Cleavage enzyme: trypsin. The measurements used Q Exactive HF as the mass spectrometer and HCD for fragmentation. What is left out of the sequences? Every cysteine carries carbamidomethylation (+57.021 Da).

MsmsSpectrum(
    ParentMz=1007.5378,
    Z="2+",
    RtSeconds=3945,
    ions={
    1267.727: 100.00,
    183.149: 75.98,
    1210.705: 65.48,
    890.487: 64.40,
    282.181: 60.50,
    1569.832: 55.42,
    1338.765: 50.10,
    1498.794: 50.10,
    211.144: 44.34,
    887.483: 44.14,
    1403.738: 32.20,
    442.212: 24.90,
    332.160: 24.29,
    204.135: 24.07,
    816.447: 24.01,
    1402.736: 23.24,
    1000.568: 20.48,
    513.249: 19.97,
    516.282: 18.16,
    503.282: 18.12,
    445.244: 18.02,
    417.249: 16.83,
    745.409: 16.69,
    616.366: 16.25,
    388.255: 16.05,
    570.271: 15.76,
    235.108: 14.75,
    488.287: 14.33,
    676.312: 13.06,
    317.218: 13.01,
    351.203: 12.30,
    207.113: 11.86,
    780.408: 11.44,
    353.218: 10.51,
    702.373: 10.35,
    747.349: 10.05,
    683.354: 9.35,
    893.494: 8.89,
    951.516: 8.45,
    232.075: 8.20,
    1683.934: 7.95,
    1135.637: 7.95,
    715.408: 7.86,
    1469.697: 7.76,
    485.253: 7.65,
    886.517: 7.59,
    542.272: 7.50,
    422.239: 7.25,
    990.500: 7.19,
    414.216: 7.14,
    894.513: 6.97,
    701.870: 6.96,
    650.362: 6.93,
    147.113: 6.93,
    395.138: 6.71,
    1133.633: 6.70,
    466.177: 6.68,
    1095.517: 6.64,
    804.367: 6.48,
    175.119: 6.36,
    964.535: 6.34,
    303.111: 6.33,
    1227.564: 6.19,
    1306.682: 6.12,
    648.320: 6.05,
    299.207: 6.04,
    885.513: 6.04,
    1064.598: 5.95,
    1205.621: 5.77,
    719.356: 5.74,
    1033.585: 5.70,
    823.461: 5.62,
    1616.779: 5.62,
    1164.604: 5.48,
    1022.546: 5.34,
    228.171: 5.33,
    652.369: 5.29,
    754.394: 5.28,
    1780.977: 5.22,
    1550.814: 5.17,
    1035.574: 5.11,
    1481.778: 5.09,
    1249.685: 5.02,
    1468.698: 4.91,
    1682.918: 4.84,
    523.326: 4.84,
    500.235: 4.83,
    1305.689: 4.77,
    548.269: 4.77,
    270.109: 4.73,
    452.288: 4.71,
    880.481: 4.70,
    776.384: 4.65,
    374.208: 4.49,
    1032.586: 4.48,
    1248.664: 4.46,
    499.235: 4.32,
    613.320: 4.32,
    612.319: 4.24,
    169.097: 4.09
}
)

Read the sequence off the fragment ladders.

The precursor, m/z 1007.5378 with charge state 2+, has neutral mass 2013.061 Da.

The y-ion series, read from the C-terminus, with a start of 19.018 (water plus a proton):
y1 147.113: +128.095 = K
y2 204.135: +57.022 = G
y3 317.218: +113.083 = L/I
y4 388.255: +71.037 = A
y5 503.282: +115.027 = D
y6 616.366: +113.084 = L/I
y7 745.409: +129.043 = E
y8 816.447: +71.038 = A
y9 887.483: +71.036 = A
y10 1000.568: +113.085 = L/I
y12 1210.705: +210.137 = a gap that fits L/I + P (order open)
y13 1267.727: +57.022 = G
y14 1338.765: +71.038 = A
y15 1498.794: +160.029 = C(+57.02)
y16 1569.832: +71.038 = A
y17 1682.918: +113.086 = L/I
Delta mass, final y ion to intact peptide (MH+): 331.15 = a gap, left open

b ladder (N-terminus first), start = proton (1.007):
b2 235.108: +234.101 = a gap that fits A + Y, or F + S, or H + P (order open)
b3 332.160: +97.052 = P
b4 445.244: +113.084 = L/I
b5 516.282: +71.038 = A
b6 676.312: +160.030 = C(+57.02)
b7 747.349: +71.037 = A
b8 804.367: +57.018 = G

Result: [234.101]PLACAG[210.137]LAAELDALGK, incomplete where a mass is shown. L is written for L/I.

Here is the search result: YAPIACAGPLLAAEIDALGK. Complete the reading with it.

Gap 234.101 -> YA (234.100)
Gap 210.137 -> PL (210.137)
The peptide's calculated mass is 2013.060 Da.

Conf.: high
Labelled peaks: y1+ (147.113); int. AP (169.097); int. PI-CO (183.149); y2+ (204.135); a2+ (207.113); int. PI (211.144); int. AC (232.075); b2+ (235.108); int. API (282.181); y3-H2O+ (299.207); int. ACA (303.111); y3+ (317.218); b3+ (332.160); int. APIA (353.218); y4+ (388.255); a4+ (417.249); int. PIAC (442.212); b4+ (445.244); a5+ (488.287); y5+ (503.282); int. PIACA (513.249); b5+ (516.282); int. PIACAG (570.271); y6+ (616.366); a6+ (648.320); b6+ (676.312); a7+ (719.356); y7+ (745.409); b7+ (747.349); b8+ (804.367); y8+ (816.447); y9+ (887.483); y18++ (890.487); y10+ (1000.568); y12+ (1210.705); y13+ (1267.727); y14+ (1338.765); y15-NH3+ (1481.778); y15+ (1498.794); y16+ (1569.832); y17+ (1682.918); y17+ 13C (1683.934)